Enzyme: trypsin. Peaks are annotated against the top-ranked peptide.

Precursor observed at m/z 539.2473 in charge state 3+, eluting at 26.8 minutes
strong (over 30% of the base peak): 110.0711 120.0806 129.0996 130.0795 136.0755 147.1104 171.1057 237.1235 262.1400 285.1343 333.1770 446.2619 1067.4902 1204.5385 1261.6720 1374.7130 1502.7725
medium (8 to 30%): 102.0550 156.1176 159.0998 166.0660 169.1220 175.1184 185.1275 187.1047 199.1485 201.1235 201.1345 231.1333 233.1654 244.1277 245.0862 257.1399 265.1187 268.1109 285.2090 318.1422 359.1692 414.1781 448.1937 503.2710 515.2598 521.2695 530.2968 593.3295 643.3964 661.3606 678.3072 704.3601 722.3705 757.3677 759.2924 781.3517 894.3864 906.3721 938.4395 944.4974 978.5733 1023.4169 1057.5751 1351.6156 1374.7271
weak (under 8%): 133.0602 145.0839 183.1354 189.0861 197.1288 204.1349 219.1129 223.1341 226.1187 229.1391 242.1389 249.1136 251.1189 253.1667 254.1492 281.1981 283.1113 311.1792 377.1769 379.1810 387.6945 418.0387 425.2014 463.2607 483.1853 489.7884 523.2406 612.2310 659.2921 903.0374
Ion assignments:
m/z 102.0550: imm E
m/z 110.0711: imm H
m/z 120.0806: imm F
m/z 136.0755: imm Y
m/z 147.1104: y1
m/z 237.1235: a2
m/z 244.1277: y2-H2O
m/z 262.1400: y2
m/z 265.1187: b2
m/z 333.1770: y3
m/z 414.1781: internal FHE
m/z 446.2619: y4
m/z 483.1853: internal HETD
m/z 593.3295: y5
m/z 704.3601: y6-H2O
m/z 722.3705: y6
m/z 938.4395: y8
m/z 1023.4169: b8
m/z 1067.4902: y9
m/z 1204.5385: y10
m/z 1351.6156: y11
Sequence: TYFHETDEFIADK
ID confidence: 99%
Other contenders: nothing close
Mods: none
Formula: C74H102N16O25
Theoretical neutral mass: 1614.7202 Da
Bond coverage: 10 of 12
Order not shown by the fragments: T1-Y2, T6-D7